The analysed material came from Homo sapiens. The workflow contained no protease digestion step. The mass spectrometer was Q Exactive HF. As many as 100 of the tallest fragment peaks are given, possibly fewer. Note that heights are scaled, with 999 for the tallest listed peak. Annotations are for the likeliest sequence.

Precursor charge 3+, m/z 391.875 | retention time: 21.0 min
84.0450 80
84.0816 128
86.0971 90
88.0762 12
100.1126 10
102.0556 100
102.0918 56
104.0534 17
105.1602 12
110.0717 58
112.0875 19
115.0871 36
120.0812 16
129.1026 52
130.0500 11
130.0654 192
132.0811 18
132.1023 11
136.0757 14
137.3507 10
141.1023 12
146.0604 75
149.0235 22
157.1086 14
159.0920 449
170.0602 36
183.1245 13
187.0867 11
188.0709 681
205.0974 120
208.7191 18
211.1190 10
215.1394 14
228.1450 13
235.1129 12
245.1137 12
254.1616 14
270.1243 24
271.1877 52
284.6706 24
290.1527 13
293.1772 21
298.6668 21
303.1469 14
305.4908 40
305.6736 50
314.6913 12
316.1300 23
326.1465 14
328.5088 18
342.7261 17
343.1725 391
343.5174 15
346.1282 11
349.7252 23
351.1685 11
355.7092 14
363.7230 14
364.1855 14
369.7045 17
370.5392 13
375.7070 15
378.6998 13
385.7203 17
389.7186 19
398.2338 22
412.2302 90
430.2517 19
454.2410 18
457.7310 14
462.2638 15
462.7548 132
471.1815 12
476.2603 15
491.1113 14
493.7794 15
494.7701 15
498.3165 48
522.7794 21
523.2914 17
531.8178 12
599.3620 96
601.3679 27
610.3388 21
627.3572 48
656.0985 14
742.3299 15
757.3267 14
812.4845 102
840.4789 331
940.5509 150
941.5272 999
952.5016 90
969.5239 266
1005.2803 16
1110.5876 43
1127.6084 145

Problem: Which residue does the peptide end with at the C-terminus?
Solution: Tryptophan, i.e. W.

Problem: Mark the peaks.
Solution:
205.0974 y1
228.1450 b2
343.1725 b3
363.7230 b6^2
840.4789 b7
969.5239 b8
187.0867 y1-H2O
316.1300 y2-H2O
211.1190 b2-NH3
326.1465 b3-NH3
454.2410 b4-NH3
610.3388 b5-NH3
305.6736 b5-NH3^2
412.2302 b7-NH3^2
952.5016 b8-NH3
476.2603 b8-H2O^2
812.4845 a7
941.5272 a8
498.3165 internal-KRVN
84.0450 E-H2O immonium
84.0816 K-NH3 immonium
102.0556 E immonium
112.0875 R-NH3 immonium
159.0920 W immonium

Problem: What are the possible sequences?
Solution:
* RADKRVNEW, high, 99%

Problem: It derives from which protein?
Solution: Splicing factor 3B subunit 3 (SF3B3, Q15393), residues 528 to 536.

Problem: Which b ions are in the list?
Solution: b2, b3, b6, b7 and b8.

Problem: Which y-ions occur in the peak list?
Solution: y1.